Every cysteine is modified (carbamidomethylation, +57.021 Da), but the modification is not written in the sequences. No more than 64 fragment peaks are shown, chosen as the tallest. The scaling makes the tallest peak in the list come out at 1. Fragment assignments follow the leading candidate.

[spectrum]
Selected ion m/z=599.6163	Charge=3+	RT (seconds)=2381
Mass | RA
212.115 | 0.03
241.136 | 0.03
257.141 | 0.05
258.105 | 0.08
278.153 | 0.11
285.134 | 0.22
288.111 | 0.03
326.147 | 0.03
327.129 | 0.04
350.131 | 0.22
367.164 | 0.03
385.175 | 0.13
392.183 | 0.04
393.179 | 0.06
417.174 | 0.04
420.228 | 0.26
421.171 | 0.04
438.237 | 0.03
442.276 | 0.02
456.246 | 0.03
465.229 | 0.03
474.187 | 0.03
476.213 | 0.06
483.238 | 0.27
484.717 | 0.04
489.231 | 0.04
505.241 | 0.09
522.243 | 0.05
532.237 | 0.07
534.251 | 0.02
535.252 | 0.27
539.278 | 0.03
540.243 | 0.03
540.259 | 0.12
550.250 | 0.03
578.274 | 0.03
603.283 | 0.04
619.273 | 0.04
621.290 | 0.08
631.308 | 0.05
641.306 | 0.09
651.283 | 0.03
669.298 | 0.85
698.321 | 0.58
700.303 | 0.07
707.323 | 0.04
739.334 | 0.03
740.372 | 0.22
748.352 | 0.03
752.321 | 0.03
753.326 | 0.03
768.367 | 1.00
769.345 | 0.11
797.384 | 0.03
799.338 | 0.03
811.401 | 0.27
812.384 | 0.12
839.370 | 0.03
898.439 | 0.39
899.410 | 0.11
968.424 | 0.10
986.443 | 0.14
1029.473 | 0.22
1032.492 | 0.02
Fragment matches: [(257.141, "a2"), (278.153, "y2"), (285.134, "b2"), (326.147, "b6-H2O 2+"), (385.175, "internal-PTGE"), (392.183, "internal-IYD"), (420.228, "y4"), (421.171, "internal-YDAA"), (465.229, "b4-H2O"), (483.238, "b4"), (484.717, "b9-H2O 2+"), (522.243, "b5-H2O"), (535.252, "y5"), (540.259, "b5"), (641.306, "a6"), (651.283, "b6-H2O"), (669.298, "b6"), (698.321, "y6"), (740.372, "a7"), (748.352, "y14-NH3 2+"), (768.367, "b7"), (811.401, "y7"), (898.439, "y8"), (899.410, "b8"), (968.424, "b9-H2O"), (986.443, "b9"), (1029.473, "y9")]
Candidate: HFPTGEVMSIYDAAMK (0.99)
Formula: C80H121N19O24S2 | Calculated mass: 1795.8273 Da | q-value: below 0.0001 | Measured neutral mass: 1795.827 Da | Stretches of unproven order: H1-F2, P3-T4, M15-K16

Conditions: Taxonomy: Caulobacter vibrioides NA1000. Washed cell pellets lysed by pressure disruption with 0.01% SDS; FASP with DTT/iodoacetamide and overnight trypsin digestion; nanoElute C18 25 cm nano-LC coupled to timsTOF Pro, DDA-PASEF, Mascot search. Proteins were subjected to digestion with trypsin. Spectrometer: timsTOF Pro.